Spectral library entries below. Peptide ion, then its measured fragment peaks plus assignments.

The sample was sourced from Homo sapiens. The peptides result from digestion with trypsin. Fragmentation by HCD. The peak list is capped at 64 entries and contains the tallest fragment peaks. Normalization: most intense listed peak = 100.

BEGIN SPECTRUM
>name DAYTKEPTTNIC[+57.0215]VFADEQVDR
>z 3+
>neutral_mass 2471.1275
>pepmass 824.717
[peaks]
m/z 100.431 intensidad 9
m/z 106.524 intensidad 9
m/z 110.071 intensidad 14
m/z 116.017 intensidad 15
m/z 120.081 intensidad 95 = imm(F)
m/z 129.103 intensidad 72
m/z 130.087 intensidad 11
m/z 133.043 intensidad 35 = imm(C(cam))
m/z 136.076 intensidad 84 = imm(Y)
m/z 137.860 intensidad 8
m/z 147.113 intensidad 38
m/z 159.077 intensidad 37 = a2
m/z 175.120 intensidad 68 = y1
m/z 201.124 intensidad 38
m/z 203.049 intensidad 36
m/z 216.099 intensidad 11 = TN internal
m/z 226.157 intensidad 11
m/z 227.067 intensidad 16
m/z 232.112 intensidad 21
m/z 235.109 intensidad 10 = AY internal
m/z 273.118 intensidad 12 = y2-NH3
m/z 290.147 intensidad 12 = y2
m/z 294.181 intensidad 19
m/z 318.077 intensidad 12
m/z 318.148 intensidad 11
m/z 350.134 intensidad 12 = b3
m/z 487.492 intensidad 11
m/z 517.273 intensidad 10 = y4
m/z 596.297 intensidad 9
m/z 646.312 intensidad 50 = y5
m/z 706.814 intensidad 11
m/z 708.332 intensidad 10 = b6
m/z 761.334 intensidad 50 = y6
m/z 832.375 intensidad 50 = y7
m/z 979.451 intensidad 100 = y8
m/z 1017.274 intensidad 11
m/z 1075.129 intensidad 11
m/z 1078.520 intensidad 18 = y9
m/z 1121.500 intensidad 16 = b10
m/z 1238.539 intensidad 35 = y10
m/z 2038.838 intensidad 13
END SPECTRUM
Match confidence: 0.99

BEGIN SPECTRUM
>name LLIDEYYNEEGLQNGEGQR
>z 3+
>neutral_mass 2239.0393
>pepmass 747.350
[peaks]
m/z 161.987 intensidad 7
m/z 168.726 intensidad 5
m/z 173.764 intensidad 6
m/z 175.119 intensidad 15 = y1
m/z 199.181 intensidad 56 = a2
m/z 201.124 intensidad 6
m/z 227.176 intensidad 57 = b2
m/z 243.111 intensidad 10 = QN internal
m/z 245.075 intensidad 7 = DE internal
m/z 258.114 intensidad 7
m/z 360.199 intensidad 32 = y3
m/z 363.188 intensidad 9
m/z 384.199 intensidad 7
m/z 385.678 intensidad 9 = y7-H2O++
m/z 421.491 intensidad 6
m/z 443.139 intensidad 9
m/z 471.245 intensidad 9 = LIDE internal
m/z 546.263 intensidad 58 = y5
m/z 617.792 intensidad 7
m/z 660.305 intensidad 100 = y6
m/z 684.293 intensidad 7
m/z 771.336 intensidad 35 = y7-NH3
m/z 788.366 intensidad 77 = y7
m/z 901.444 intensidad 12 = y8
m/z 941.452 intensidad 7 = y9-NH3
m/z 958.470 intensidad 56 = y9
m/z 1025.493 intensidad 10
m/z 1087.507 intensidad 7 = y10
m/z 1113.453 intensidad 9
m/z 1340.591 intensidad 8
m/z 1434.615 intensidad 7
END SPECTRUM
Match confidence: 0.99

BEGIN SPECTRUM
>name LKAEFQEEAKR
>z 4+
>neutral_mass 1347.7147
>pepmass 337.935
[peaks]
m/z 110.071 intensidad 17
m/z 120.081 intensidad 85 = imm(F)
m/z 129.066 intensidad 8
m/z 129.102 intensidad 100
m/z 130.086 intensidad 8
m/z 136.076 intensidad 13
m/z 141.102 intensidad 14
m/z 147.113 intensidad 16
m/z 158.092 intensidad 9 = y1-NH3
m/z 159.113 intensidad 10
m/z 169.097 intensidad 11
m/z 173.092 intensidad 14 = AE-CO internal
m/z 175.119 intensidad 64 = y1
m/z 187.107 intensidad 10
m/z 187.629 intensidad 32 = y3++
m/z 200.138 intensidad 13 = KA internal
m/z 201.087 intensidad 16 = AE internal
m/z 213.087 intensidad 8
m/z 240.135 intensidad 12
m/z 241.081 intensidad 18
m/z 243.145 intensidad 28 = y4-H2O++
m/z 250.640 intensidad 8
m/z 258.144 intensidad 8
m/z 264.638 intensidad 8
m/z 272.170 intensidad 16
m/z 281.173 intensidad 8
m/z 303.214 intensidad 18 = y2
m/z 307.666 intensidad 40 = y5-H2O++
m/z 327.207 intensidad 11
m/z 329.182 intensidad 8 = KAE internal
m/z 357.177 intensidad 15
m/z 371.695 intensidad 39 = y6-H2O++
m/z 372.188 intensidad 92 = y6-NH3++
m/z 374.250 intensidad 40 = y3
m/z 377.213 intensidad 17
m/z 381.208 intensidad 8
m/z 387.271 intensidad 18
m/z 391.209 intensidad 11
m/z 395.197 intensidad 12
m/z 400.871 intensidad 20
m/z 401.203 intensidad 24
m/z 406.875 intensidad 48
m/z 412.550 intensidad 19 = y10+++
m/z 436.715 intensidad 23
m/z 441.204 intensidad 12
m/z 449.713 intensidad 14
m/z 454.234 intensidad 20 = y7++
m/z 476.251 intensidad 8 = KAEF internal
m/z 482.800 intensidad 19
m/z 485.282 intensidad 8 = y4-H2O
m/z 486.340 intensidad 9
m/z 490.298 intensidad 35
m/z 501.235 intensidad 13
m/z 503.293 intensidad 40 = y4
m/z 506.271 intensidad 22
m/z 509.750 intensidad 14 = y8-H2O++
m/z 518.756 intensidad 10 = y8++
m/z 528.263 intensidad 12
m/z 536.262 intensidad 12
m/z 554.273 intensidad 15 = y9++
m/z 577.326 intensidad 73
m/z 578.318 intensidad 11
m/z 632.336 intensidad 28 = y5
m/z 743.368 intensidad 9 = y6-NH3
END SPECTRUM
Match confidence: 0.99

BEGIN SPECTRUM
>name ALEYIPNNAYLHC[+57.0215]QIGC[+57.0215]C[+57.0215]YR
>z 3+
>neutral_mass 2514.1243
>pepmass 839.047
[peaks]
m/z 102.056 intensidad 5 = imm(E)
m/z 110.072 intensidad 10 = imm(H)
m/z 120.081 intensidad 16
m/z 129.103 intensidad 12
m/z 136.076 intensidad 12 = imm(Y)
m/z 147.113 intensidad 7
m/z 157.134 intensidad 33 = a2
m/z 171.149 intensidad 5
m/z 175.119 intensidad 10 = y1
m/z 185.129 intensidad 45 = b2
m/z 201.124 intensidad 4
m/z 212.103 intensidad 9 = PN internal
m/z 213.160 intensidad 6
m/z 215.139 intensidad 4 = LE-CO internal
m/z 243.134 intensidad 8 = LE internal
m/z 244.166 intensidad 10
m/z 247.108 intensidad 4
m/z 249.160 intensidad 8
m/z 265.118 intensidad 10 = EY-CO internal
m/z 293.114 intensidad 13 = EY internal
m/z 314.171 intensidad 43 = b3
m/z 326.147 intensidad 9 = PNN internal
m/z 326.244 intensidad 4
m/z 351.203 intensidad 4
m/z 388.187 intensidad 4 = LEY-H2O internal
m/z 397.183 intensidad 12 = PNNA internal
m/z 406.198 intensidad 9 = LEY internal
m/z 449.241 intensidad 11 = a4
m/z 460.309 intensidad 7
m/z 477.235 intensidad 24 = b4
m/z 478.273 intensidad 5
m/z 560.245 intensidad 8 = PNNAY internal
m/z 562.324 intensidad 4
m/z 582.271 intensidad 4
m/z 627.251 intensidad 5 = y9++
m/z 627.368 intensidad 18
m/z 642.612 intensidad 4
m/z 645.383 intensidad 11
m/z 656.305 intensidad 4
m/z 673.330 intensidad 6 = PNNAYL internal
m/z 694.387 intensidad 4
m/z 715.265 intensidad 13 = y5
m/z 726.908 intensidad 29
m/z 774.363 intensidad 4
m/z 795.380 intensidad 5
m/z 799.318 intensidad 4
m/z 810.392 intensidad 7
m/z 828.350 intensidad 7 = y6
m/z 830.836 intensidad 6
m/z 857.863 intensidad 7 = y13++
m/z 877.537 intensidad 6
m/z 890.497 intensidad 5
m/z 914.884 intensidad 6 = y14++
m/z 921.445 intensidad 4
m/z 937.492 intensidad 27
m/z 954.904 intensidad 11 = y15-NH3++
m/z 963.414 intensidad 100 = y15++
m/z 1019.954 intensidad 8 = y16++
m/z 1032.513 intensidad 18
m/z 1088.635 intensidad 5
m/z 1116.441 intensidad 17 = y8
m/z 1253.499 intensidad 24 = y9
m/z 1366.582 intensidad 13 = y10
m/z 1529.635 intensidad 5 = y11
END SPECTRUM
Match confidence: 0.99

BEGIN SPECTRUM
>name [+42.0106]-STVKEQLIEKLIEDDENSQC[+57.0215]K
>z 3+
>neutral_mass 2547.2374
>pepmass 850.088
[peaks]
m/z 102.055 intensidad 4 = a1
m/z 117.411 intensidad 3
m/z 120.081 intensidad 14
m/z 129.103 intensidad 100 = y1-H2O
m/z 130.087 intensidad 4 = y1-NH3
m/z 133.043 intensidad 5 = imm(C(cam))
m/z 136.076 intensidad 12
m/z 136.904 intensidad 3
m/z 143.118 intensidad 3
m/z 147.113 intensidad 5 = y1
m/z 151.614 intensidad 3
m/z 170.287 intensidad 3
m/z 175.120 intensidad 4
m/z 178.055 intensidad 3
m/z 199.181 intensidad 6 = LI-CO internal
m/z 213.088 intensidad 28 = b2-H2O
m/z 227.176 intensidad 6 = LI internal
m/z 227.353 intensidad 4
m/z 227.984 intensidad 3
m/z 229.120 intensidad 3
m/z 231.098 intensidad 4 = b2
m/z 240.136 intensidad 27 = KE-H2O internal
m/z 243.133 intensidad 4 = IE internal
m/z 258.110 intensidad 4 = EQ internal
m/z 258.145 intensidad 4 = KE internal
m/z 266.151 intensidad 3
m/z 284.162 intensidad 4
m/z 302.170 intensidad 4 = a3
m/z 307.143 intensidad 18 = y2
m/z 312.157 intensidad 12 = b3-H2O
m/z 330.167 intensidad 7 = b3
m/z 371.192 intensidad 6 = EQL internal
m/z 371.232 intensidad 6
m/z 386.208 intensidad 4
m/z 417.195 intensidad 3 = y3-H2O
m/z 418.176 intensidad 5 = y3-NH3
m/z 435.197 intensidad 4 = y3
m/z 465.380 intensidad 4
m/z 522.236 intensidad 7 = y4
m/z 569.297 intensidad 5 = b5-H2O
m/z 576.748 intensidad 3
m/z 587.304 intensidad 6 = b5
m/z 612.376 intensidad 6
m/z 636.283 intensidad 5 = y5
m/z 647.375 intensidad 6 = b11-H2O++
m/z 715.361 intensidad 7 = b6
m/z 737.936 intensidad 4
m/z 741.418 intensidad 7
m/z 755.553 intensidad 15
m/z 765.319 intensidad 15 = y6
m/z 828.451 intensidad 5 = b7
m/z 836.489 intensidad 5
m/z 880.356 intensidad 13 = y7
m/z 995.379 intensidad 13 = y8
m/z 1036.580 intensidad 6
m/z 1106.398 intensidad 6 = y9-H2O
m/z 1124.405 intensidad 24 = y9
m/z 1237.494 intensidad 24 = y10
m/z 1350.571 intensidad 6 = y11
m/z 1886.223 intensidad 4
m/z 2599.946 intensidad 4
END SPECTRUM
Match confidence: 0.99